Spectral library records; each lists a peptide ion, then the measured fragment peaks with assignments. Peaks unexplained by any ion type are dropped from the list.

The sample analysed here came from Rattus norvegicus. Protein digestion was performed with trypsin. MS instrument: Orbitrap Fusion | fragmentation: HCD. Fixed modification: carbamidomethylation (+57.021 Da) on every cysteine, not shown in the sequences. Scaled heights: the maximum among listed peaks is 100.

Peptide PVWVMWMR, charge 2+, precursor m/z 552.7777
159.092	16.5 "Imm-W"
169.134	72.7 "a2"
175.120	6.7 "y1"
197.128	28.2 "b2"
383.207	11.3 "b3"
482.274	4.3 "b4"
492.236	7.1 "y3"
623.278	26.5 "y4"
722.350	32.1 "y5"
908.427	100.0 "y6"
1007.498	22.7 "y7"
Confidence: high, 99%